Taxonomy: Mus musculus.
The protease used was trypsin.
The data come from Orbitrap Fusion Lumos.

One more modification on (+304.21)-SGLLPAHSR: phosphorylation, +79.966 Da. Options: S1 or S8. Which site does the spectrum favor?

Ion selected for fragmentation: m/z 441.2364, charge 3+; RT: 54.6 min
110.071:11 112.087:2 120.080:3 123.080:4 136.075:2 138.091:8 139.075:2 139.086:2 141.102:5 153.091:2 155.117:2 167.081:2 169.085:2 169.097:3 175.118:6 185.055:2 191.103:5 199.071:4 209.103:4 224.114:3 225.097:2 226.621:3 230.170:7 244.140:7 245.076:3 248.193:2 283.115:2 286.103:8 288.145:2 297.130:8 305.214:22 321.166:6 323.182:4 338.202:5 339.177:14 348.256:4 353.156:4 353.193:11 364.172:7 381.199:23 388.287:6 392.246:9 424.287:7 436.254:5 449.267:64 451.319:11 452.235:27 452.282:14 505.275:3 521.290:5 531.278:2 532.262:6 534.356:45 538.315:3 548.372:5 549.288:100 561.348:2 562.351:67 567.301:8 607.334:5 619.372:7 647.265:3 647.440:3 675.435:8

Judged by b1+ at 392.246, b2+ at 449.267 and b3+ at 562.351, the fit is to S8 and not to S1. The modification is assigned to S8: (+304.21)-SGLLPAHS(+79.97)R.

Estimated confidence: 99%
Identified fragments:
- imm. H, 110.071
- imm. R-NH3, 112.087
- internal-PA-CO, 141.102
- internal-PA, 169.097
- y1+, 175.118
- y3-H3PO4++, 191.103
- internal-AH, 209.103
- y4-H3PO4++, 226.621
- y2-H3PO4+, 244.140
- whole tag, 305.214
- y3-H3PO4+, 381.199
- b1+, 392.246
- b2+, 449.267
- y4-H3PO4+, 452.235
- a3+, 534.356
- y5-H3PO4+, 549.288
- b3+, 562.351
- y5+, 647.265
- a4+, 647.440
- b4+, 675.435